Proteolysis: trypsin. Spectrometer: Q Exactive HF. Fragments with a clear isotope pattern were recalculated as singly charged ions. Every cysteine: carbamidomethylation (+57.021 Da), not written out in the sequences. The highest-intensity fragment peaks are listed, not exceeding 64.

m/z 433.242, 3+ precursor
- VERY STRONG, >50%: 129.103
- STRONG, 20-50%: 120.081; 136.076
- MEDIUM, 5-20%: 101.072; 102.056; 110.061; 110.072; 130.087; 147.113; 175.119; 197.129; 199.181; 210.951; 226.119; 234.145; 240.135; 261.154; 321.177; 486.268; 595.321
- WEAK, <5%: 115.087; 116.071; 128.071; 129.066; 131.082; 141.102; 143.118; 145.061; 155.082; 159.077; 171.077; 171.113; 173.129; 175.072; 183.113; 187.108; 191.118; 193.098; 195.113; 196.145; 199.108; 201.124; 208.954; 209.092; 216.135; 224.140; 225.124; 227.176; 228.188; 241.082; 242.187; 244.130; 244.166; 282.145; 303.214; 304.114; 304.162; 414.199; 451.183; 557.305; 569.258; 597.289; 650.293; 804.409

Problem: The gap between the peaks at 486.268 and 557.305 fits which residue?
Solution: The residue matching the gap of 71.037 is alanine (A), residue mass 71.037.

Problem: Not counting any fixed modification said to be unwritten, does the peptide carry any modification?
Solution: Negative.

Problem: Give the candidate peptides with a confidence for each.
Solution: {"LLKEEQAPQNK": "99%"}

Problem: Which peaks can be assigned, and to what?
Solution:
y1	147.113
y2	261.154
y2 2+	131.082
y3 2+	195.113
y4	486.268
y5	557.305
b2	227.176
y1-H2O	129.103
y1-NH3	130.087
y2-NH3	244.130
b4-NH3 2+	234.145
a2	199.181
Q immonium	101.072
E immonium	102.056

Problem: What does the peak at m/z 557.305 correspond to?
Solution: m/z 557.305 is identified as y5, representing the last 5 residues (APQNK), charge 1+.

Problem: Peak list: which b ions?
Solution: b2.